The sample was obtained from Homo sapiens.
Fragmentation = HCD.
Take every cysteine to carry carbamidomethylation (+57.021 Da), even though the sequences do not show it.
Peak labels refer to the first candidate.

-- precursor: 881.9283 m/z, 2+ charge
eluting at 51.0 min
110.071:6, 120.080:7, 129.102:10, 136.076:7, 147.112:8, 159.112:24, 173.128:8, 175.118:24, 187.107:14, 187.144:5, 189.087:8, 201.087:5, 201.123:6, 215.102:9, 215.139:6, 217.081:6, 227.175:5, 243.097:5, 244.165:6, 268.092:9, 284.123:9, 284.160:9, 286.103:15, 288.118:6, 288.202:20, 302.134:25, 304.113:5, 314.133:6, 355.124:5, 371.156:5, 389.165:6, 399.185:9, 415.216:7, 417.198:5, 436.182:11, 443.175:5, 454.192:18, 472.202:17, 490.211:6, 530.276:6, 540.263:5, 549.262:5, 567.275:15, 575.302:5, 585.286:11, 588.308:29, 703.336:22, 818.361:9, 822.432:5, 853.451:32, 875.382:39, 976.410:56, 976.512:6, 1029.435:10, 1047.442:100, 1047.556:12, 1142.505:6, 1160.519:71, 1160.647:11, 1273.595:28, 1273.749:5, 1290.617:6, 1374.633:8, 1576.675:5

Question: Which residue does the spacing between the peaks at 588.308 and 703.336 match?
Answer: It works out to 115.028, which fits aspartate (D) (residue mass 115.027).

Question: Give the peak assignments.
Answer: 159.112 -> a2, 175.118 -> y1, 187.107 -> b2, 284.123 -> b3-H2O, 286.103 -> internal DST-H2O, 288.202 -> y2, 302.134 -> b3, 304.113 -> internal DST, 371.156 -> b4-H2O, 389.165 -> b4, 417.198 -> internal DSTL, 472.202 -> b5-H2O, 490.211 -> b5, 585.286 -> b6-H2O, 588.308 -> y5, 703.336 -> y6, 818.361 -> y7, 875.382 -> y8

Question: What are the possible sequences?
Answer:
* SVDSTLLATGDDNGEIR (near certain, 99%)

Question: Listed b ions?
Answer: b2, b3, b4 and b5.

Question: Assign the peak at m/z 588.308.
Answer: Assignment for m/z 588.308: y5, i.e. the last 5 residues (NGEIR), charge 1+.

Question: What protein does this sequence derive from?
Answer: Apoptotic protease-activating factor 1 (APAF1, O14727), residues 1136 to 1152.